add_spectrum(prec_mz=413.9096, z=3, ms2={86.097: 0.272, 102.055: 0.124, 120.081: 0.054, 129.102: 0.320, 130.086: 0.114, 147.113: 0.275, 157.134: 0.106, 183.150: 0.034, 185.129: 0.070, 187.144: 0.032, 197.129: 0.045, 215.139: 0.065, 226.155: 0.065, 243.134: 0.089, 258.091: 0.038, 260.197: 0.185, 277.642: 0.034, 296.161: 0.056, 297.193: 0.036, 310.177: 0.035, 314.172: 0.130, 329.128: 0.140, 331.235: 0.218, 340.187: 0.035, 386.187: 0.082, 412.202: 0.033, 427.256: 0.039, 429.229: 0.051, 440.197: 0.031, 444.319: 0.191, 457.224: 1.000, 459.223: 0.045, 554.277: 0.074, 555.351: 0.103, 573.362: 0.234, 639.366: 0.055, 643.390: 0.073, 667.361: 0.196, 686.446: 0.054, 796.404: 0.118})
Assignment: KPC[Carbamidomethyl]APLEIAIK
Confidence: confident
Modifications: carbamidomethylation on C3
Precursor error: +1.0 ppm
Bonds covered: 9 of 10
Neutral mass: 1238.707 Da
Order taken from the database: K1-P2
Fragment ions: 147.113 -> y1; 260.197 -> y2; 331.235 -> y3; 444.319 -> y4; 573.362 -> y5; 686.446 -> y6; 226.155 -> b2; 386.187 -> b3; 457.224 -> b4; 554.277 -> b5; 277.642 -> b5++; 667.361 -> b6; 796.404 -> b7; 129.102 -> y1-H2O; 130.086 -> y1-NH3; 555.351 -> y5-H2O; 440.197 -> b4-NH3; 429.229 -> a4; 639.366 -> a6; 157.134 -> int. IA-CO; 185.129 -> int. IA; 215.139 -> int. LE-CO; 243.134 -> int. LE; 258.091 -> int. PC[Carbamidomethyl]; 296.161 -> int. EIA-H2O; 314.172 -> int. EIA; 329.128 -> int. PC[Carbamidomethyl]A; 340.187 -> int. PLE; 427.256 -> int. LEIA; 86.097 -> imm(L/I); 102.055 -> imm(E)

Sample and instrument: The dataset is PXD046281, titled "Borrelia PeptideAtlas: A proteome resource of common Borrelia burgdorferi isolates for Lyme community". The origin of the sample is Borreliella burgdorferi. Experimental condition: run type: fraction series; strain: B31-5A4; extract: total proteome, high pH reversed-phase fractionation; fraction: fraction 11.